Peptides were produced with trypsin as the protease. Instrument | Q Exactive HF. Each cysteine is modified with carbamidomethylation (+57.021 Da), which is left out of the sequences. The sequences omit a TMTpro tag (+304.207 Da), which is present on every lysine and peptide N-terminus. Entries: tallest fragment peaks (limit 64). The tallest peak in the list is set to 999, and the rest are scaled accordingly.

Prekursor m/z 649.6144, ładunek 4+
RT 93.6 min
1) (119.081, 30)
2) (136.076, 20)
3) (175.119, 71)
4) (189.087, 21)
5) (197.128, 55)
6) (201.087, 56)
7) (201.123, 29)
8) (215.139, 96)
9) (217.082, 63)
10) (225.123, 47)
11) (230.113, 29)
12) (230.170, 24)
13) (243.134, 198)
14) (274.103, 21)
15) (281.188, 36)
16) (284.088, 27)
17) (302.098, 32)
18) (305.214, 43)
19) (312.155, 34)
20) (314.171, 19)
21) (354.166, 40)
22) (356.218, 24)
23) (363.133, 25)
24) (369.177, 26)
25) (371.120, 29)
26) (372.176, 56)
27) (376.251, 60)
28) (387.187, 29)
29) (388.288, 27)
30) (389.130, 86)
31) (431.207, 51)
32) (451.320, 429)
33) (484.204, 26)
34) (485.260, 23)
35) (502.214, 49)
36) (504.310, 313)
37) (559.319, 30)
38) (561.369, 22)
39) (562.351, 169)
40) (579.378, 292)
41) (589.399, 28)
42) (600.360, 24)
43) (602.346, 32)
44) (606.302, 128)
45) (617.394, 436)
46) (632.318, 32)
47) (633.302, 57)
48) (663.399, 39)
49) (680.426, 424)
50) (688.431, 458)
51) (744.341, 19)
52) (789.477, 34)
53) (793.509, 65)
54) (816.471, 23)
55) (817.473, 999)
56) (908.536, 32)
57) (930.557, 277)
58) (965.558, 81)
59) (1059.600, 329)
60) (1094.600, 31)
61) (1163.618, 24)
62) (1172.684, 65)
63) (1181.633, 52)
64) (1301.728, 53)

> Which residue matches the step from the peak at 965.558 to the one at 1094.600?
The spacing comes out at 129.042. That corresponds to glutamate (E), residue mass 129.043.

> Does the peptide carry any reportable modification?
Modifications to report: none.

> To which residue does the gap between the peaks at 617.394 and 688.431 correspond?
The residue matching the gap of 71.037 is alanine (A), residue mass 71.037.

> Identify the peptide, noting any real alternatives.
AQLAELELELSEGDITQK [secure]

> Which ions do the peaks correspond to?
y1	451.320
y2	579.378
y3	680.426
y4	793.509
y5	908.536
y6	965.558
y7	1094.600
y8	1181.633
b1	376.251
b2	504.310
b3	617.394
b4	688.431
b5	817.473
b6	930.557
b7	1059.600
b8	1172.684
b9	1301.728
y2-H2O	561.369
y2-NH3	562.351
y3-NH3	663.399
y8-H2O	1163.618
a3	589.399
a5	789.477
internal SE-CO	189.087
internal IT-H2O	197.128
internal AE	201.087
internal LS	201.123
internal IT	215.139
internal SE	217.082
internal EL-H2O	225.123
internal TQ	230.113
internal EL	243.134
internal SEG	274.103
internal EGD-H2O	284.088
internal EGD	302.098
internal LAE	314.171
internal ELE-H2O	354.166
internal LEL	356.218
internal ELE	372.176
internal LSEG	387.187
internal SEGD	389.130
internal ELEL	485.260
whole tag	305.214

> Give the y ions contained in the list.
y1, y2, y3, y4, y5, y6, y7 and y8.